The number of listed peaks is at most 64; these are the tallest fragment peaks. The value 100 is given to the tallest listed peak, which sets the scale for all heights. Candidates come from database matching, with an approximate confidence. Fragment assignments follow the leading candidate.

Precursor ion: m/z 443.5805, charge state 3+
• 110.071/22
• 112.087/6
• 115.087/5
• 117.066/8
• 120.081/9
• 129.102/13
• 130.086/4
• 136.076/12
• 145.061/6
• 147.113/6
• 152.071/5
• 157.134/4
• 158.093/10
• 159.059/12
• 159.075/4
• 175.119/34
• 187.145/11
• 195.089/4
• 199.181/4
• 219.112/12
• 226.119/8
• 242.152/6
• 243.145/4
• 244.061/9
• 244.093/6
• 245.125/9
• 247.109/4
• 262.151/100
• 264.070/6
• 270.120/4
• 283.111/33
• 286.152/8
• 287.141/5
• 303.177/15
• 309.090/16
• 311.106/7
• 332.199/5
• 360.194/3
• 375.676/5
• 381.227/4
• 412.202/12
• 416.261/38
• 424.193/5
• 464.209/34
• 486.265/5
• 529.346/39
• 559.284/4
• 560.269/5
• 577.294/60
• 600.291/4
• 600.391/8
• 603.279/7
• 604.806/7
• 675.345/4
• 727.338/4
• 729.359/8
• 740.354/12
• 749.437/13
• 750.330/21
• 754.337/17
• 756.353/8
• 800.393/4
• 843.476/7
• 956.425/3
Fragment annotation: 112.087 = imm R-17; 117.066 = a2; 145.061 = b2; 158.093 = y1-17; 175.119 = y1; 286.152 = y2-17; 303.177 = y2; 416.261 = y3; 486.265 = b5; 529.346 = y4; 600.391 = y5; 729.359 = b7; 800.393 = b8; 843.476 = y7
Proposed peptide: GSNKVNEALLQR
Probability: 99%
Other possibilities: none in contention
Formula: C55H97N19O19 | Calculated mass: 1327.7208 Da | Backbone bonds with an ion: 7 of 11 | Observed mass: 1327.720 Da

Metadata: The biological source of the sample is Homo sapiens. Recorded for this sample: material: urine; method: Orbitrap Exploris 480, FAIMS 3 compensation voltages, 180 min gradient. Proteins were proteolysed with trypsin. The experiment used HCD for fragmentation.